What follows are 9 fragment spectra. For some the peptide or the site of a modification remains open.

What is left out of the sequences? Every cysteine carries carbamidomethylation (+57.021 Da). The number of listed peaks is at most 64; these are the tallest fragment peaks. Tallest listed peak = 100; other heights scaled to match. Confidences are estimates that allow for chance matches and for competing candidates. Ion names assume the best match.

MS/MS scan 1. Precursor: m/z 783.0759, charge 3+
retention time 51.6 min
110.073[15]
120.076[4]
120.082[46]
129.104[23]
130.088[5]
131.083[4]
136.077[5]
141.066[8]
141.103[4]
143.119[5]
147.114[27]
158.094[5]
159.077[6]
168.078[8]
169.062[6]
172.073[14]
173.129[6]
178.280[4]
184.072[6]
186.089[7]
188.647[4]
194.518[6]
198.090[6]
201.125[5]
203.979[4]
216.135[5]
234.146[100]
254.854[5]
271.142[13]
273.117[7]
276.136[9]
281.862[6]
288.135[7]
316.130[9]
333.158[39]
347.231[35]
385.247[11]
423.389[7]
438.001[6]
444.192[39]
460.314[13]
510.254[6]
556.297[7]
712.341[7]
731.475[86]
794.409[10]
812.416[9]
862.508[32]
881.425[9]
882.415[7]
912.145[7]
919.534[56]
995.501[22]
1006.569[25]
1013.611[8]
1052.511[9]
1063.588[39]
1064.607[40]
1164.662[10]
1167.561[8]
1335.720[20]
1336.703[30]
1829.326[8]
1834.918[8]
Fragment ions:
mz,ion
147.114,y1
234.146,y2
347.231,y3
460.314,y4
731.475,y7
862.508,y8
919.534,y9
1006.569,y10
1063.588,y11
186.089,b2
333.158,b3
812.416,b7
129.104,y1-H2O
130.088,y1-NH3
216.135,y2-H2O
168.078,b2-H2O
169.062,b2-NH3
316.130,b3-NH3
444.192,b4-NH3
556.297,b5-H2O
794.409,b7-H2O
881.425,b8-H2O
882.415,b8-NH3
995.501,b9-NH3
158.094,a2
131.083,internal GT-CO
141.066,internal GT-H2O
159.077,internal GT
172.073,internal GGG
173.129,internal SL-CO
201.125,internal SL
276.136,internal FQ
385.247,internal GTLL
110.073,imm(H)
120.082,imm(F)
Call: QGFQLTHSLGGGTGSGMGTLLLSK
Chance of being right: 0.50
Alternatives: QGFQLTHSLGGGTGSGMGTLLISK (0.50)

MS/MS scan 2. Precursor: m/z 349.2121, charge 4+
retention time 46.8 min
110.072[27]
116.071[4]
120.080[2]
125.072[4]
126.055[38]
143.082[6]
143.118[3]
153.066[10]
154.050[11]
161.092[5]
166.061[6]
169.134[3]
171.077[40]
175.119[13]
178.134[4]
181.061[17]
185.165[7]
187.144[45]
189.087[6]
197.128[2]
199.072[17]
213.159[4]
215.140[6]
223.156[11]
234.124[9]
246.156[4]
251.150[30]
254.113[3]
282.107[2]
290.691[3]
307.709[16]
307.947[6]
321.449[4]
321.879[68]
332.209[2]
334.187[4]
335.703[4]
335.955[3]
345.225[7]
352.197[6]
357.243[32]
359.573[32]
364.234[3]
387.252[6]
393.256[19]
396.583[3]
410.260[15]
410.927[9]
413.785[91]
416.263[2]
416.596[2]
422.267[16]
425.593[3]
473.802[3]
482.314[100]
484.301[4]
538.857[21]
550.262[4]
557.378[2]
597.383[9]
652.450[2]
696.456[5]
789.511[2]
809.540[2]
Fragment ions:
mz,ion
345.225,y3
307.709,y5++
357.243,y6++
413.785,y7++
482.314,y8++
321.879,y8+++
538.857,y9++
359.573,y9+++
393.256,y10+++
422.267,y11+++
484.301,y4-NH3
597.383,y5-NH3
696.456,y6-NH3
809.540,y7-NH3
473.802,y8-NH3++
199.072,b2-H2O
550.262,b5-H2O
189.087,a2
185.165,internal LV-CO
187.144,internal TL-CO
197.128,internal TL-H2O
213.159,internal LV
215.140,internal TL
223.156,internal LH-CO
251.150,internal LH
334.187,internal TLH-H2O
352.197,internal TLH
364.234,internal LHL
110.072,imm(H)
Call: ESTLHLVLRLRG
Chance of being right: 0.99
Alternatives: none
Mods: none

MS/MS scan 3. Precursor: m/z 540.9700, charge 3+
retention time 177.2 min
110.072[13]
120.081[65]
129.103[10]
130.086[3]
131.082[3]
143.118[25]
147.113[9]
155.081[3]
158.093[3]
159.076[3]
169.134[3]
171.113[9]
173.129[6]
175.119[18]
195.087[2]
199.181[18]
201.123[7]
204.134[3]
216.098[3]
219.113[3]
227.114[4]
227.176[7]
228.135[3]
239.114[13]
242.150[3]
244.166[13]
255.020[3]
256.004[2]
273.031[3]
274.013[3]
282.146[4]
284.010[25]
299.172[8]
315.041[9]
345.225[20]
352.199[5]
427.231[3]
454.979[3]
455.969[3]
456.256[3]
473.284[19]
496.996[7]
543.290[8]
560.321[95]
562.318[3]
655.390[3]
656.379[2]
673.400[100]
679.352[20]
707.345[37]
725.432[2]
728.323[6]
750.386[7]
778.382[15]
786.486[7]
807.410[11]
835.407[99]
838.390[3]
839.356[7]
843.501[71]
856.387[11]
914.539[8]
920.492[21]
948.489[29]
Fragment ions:
mz,ion
175.119,y1
345.225,y3
473.284,y4
560.321,y5
673.400,y6
786.486,y7
843.501,y8
914.539,y9
707.345,b6
778.382,b7
835.407,b8
948.489,b9
158.093,y1-NH3
456.256,y4-NH3
543.290,y5-NH3
655.390,y6-H2O
656.379,y6-NH3
227.114,b2-NH3
679.352,a6
750.386,a7
807.410,a8
920.492,a9
143.118,internal GI-CO
171.113,internal GI
173.129,internal LS-CO
199.181,internal IL-CO
201.123,internal LS
216.098,internal TN
219.113,internal FA
227.176,internal IL
242.150,internal AGI
299.172,internal QGL
120.081,imm(F)
Call: SRTTNFAGILSQGLR
Chance of being right: 0.90
Alternatives: none
Mods: none
Organism: Homo sapiens

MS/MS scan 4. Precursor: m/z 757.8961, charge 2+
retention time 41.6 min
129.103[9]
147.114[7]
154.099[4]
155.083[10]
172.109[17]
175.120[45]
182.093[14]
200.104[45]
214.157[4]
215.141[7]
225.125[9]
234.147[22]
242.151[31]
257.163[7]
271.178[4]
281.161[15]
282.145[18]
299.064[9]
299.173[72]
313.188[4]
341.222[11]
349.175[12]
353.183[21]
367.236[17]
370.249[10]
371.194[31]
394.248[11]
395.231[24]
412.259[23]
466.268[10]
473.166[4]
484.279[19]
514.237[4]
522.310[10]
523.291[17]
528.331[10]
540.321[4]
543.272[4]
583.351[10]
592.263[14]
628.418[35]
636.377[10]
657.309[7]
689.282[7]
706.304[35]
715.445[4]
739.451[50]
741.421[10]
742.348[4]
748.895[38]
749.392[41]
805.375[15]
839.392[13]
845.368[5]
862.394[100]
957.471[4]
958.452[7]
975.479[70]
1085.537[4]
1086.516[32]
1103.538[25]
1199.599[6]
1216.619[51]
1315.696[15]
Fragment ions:
mz,ion
147.114,y1
234.147,y2
349.175,y3
592.263,y5
706.304,y6
805.375,y7
862.394,y8
975.479,y9
1103.538,y10
1216.619,y11
1315.696,y12
200.104,b2
299.173,b3
412.259,b4
540.321,b5
129.103,y1-H2O
689.282,y6-NH3
845.368,y8-NH3
957.471,y9-H2O
958.452,y9-NH3
1085.537,y10-H2O
1086.516,y10-NH3
543.272,y10-H2O++
1199.599,y11-NH3
182.093,b2-H2O
281.161,b3-H2O
282.145,b3-NH3
394.248,b4-H2O
395.231,b4-NH3
522.310,b5-H2O
523.291,b5-NH3
636.377,b6-NH3
172.109,a2
271.178,a3
748.895,prec-H2O++
749.392,prec-NH3++
214.157,internal LQ-CO
242.151,internal LQ
341.222,internal VLQ
473.166,internal NNED
Call: QAVLQLGVNNEDSK
Chance of being right: 0.99
Alternatives: none
Mods: none
Organism: Homo sapiens

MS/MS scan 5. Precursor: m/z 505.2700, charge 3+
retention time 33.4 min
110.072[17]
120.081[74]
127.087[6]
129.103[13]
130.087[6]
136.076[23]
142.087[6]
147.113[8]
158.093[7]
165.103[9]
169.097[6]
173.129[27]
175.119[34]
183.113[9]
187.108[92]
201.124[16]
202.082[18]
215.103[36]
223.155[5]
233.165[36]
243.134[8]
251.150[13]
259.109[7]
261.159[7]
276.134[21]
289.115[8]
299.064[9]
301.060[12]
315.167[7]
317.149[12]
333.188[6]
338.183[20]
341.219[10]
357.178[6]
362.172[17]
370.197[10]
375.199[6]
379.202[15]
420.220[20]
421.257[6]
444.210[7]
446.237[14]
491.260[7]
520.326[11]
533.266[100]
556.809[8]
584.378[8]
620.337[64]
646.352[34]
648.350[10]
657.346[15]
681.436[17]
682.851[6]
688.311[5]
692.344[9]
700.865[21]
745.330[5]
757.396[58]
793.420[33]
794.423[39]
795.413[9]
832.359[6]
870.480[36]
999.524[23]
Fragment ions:
mz,ion
175.119,y1
333.188,y3
420.220,y4
620.337,y6
379.202,y7++
870.480,y8
999.524,y9
556.809,y10++
657.346,y12++
700.865,y13++
201.124,b2
491.260,b9++
158.093,y1-NH3
370.197,y7-H2O++
692.344,y13-NH3++
183.113,b2-H2O
173.129,a2
289.115,internal SSN
315.167,internal SNL
338.183,internal LHS
357.178,internal NLE
444.210,internal SNLE
110.072,imm(H)
Call: ISSNLELHSLSTGR
Chance of being right: 0.99
Alternatives: none
Mods: none
Organism: Homo sapiens

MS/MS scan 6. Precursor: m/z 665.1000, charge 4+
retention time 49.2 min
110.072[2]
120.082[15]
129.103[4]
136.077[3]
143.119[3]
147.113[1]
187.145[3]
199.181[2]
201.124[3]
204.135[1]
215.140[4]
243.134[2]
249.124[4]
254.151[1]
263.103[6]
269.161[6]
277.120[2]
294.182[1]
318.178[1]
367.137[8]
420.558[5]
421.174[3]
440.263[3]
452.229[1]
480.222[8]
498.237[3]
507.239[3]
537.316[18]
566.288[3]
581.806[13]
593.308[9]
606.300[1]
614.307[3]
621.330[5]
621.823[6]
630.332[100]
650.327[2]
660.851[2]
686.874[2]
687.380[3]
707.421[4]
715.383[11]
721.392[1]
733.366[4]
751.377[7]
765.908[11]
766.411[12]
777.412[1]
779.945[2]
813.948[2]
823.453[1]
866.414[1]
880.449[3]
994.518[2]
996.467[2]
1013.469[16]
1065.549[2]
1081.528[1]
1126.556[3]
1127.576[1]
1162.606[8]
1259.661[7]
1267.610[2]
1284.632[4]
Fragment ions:
mz,ion
367.137,b3
480.222,b4
593.308,b5
650.327,b6
751.377,b7
1013.469,b9
507.239,b9++
1126.556,b10
614.307,b11++
1284.632,b12
880.449,b17++
733.366,b7-H2O
498.237,b9-H2O++
1267.610,b12-NH3
452.229,a4
660.851,prec-NH3++++
254.151,internal GVP
421.174,internal GTFD
110.072,imm(H)
120.082,imm(F)
Call: DNHLLGTFDLTGIPPAPRGVPQ(+0.98)IEV
Chance of being right: 0.45
Alternatives: DNHLLGTFDLTGIPPAPRGVPQIEV with an M+1 precursor (0.40)
Organism: Homo sapiens

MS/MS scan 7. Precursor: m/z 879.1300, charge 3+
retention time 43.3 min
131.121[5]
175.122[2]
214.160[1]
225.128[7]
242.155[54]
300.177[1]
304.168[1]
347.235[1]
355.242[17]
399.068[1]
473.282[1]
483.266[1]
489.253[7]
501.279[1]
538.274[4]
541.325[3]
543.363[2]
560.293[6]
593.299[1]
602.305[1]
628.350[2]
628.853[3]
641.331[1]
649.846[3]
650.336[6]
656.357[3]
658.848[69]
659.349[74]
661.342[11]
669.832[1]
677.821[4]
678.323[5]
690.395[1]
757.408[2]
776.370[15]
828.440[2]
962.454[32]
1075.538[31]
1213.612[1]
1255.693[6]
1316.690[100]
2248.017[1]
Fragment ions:
mz,ion
175.122,y1
1075.538,y9
Call: KTLLVDNKCFVLQLWDTAGQER with an M+1 precursor
Chance of being right: 0.50
Alternatives: none

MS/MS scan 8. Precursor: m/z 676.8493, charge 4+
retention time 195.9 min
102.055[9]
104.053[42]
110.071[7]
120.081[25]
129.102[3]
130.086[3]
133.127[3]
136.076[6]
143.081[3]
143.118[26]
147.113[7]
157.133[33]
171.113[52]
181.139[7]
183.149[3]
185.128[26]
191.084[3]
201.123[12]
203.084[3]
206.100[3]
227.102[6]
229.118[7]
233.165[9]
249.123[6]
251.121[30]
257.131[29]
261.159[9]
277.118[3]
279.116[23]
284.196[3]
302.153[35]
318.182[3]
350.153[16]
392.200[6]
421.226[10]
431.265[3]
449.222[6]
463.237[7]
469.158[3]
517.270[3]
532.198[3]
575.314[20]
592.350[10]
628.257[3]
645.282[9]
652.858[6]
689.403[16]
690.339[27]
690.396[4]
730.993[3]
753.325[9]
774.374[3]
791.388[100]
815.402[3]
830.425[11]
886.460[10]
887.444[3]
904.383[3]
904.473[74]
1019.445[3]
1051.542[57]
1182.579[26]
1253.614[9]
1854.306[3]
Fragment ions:
mz,ion
147.113,y1
575.314,y5
690.339,y6
791.388,y7
904.473,y8
1051.542,y9
1182.579,y10
1253.614,y11
129.102,y1-H2O
130.086,y1-NH3
886.460,y8-H2O
887.444,y8-NH3
517.270,y9-H2O++
183.149,a2
143.118,internal GI-CO
171.113,internal GI
201.123,internal ID-CO
203.084,internal AM
229.118,internal ID
233.165,internal FL-CO
251.121,internal MF-CO
261.159,internal FL
279.116,internal MF
302.153,internal MGI
350.153,internal AMF
392.200,internal MFL
449.222,internal VAMF
463.237,internal AMFL
104.053,imm(M)
120.081,imm(F)
Call: LPPTAGWGMGIDRVAMFLTDSNNIK
Chance of being right: 0.90
Alternatives: none
Mods: none
Organism: Homo sapiens

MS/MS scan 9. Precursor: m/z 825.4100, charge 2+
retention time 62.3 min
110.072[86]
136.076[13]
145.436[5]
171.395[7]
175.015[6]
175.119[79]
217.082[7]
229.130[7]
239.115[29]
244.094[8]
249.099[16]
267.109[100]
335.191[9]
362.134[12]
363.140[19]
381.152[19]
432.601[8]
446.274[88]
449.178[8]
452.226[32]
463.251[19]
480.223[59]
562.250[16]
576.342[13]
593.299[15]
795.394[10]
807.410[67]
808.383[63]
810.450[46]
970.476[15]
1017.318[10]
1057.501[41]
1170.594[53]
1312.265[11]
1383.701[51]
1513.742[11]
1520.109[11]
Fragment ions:
mz,ion
335.191,y3
463.251,y5
576.342,y6
810.450,y8
970.476,y9
1057.501,y10
1170.594,y11
1383.701,y13
267.109,b2
381.152,b3
480.223,b4
593.299,b5
249.099,b2-H2O
363.140,b3-H2O
239.115,a2
452.226,a4
244.094,internal EN
110.072,imm(H)
Call: HENVISCPHLGASTK
Chance of being right: 0.99
Alternatives: none
Mods: only the fixed ones
Organism: Homo sapiens

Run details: The sample was obtained from Homo sapiens. The method of fragmentation was HCD.